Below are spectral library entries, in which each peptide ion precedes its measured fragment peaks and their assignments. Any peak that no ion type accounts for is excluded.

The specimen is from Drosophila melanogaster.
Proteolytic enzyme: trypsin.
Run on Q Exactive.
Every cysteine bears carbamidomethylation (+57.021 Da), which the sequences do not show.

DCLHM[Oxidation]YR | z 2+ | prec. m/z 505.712
-----
(136.075, 999) "Y immonium"
(473.715, 254) "precursor-CH4SO++"
(622.275, 235) "y4"
(558.276, 211) "y4-CH4SO"
(276.065, 196) "b2"
(735.364, 192) "y5"
(671.357, 162) "y5-CH4SO"
(279.642, 129) "y4-CH4SO++"
(421.217, 129) "y3-CH4SO"
(175.119, 123) "y1"
(110.071, 105) "H immonium"
(311.641, 92) "y4++"
(895.392, 62) "y6"
(338.182, 50) "y2"
(485.216, 46) "y3"
(158.093, 27) "y1-NH3"
-----
Certainty: 99%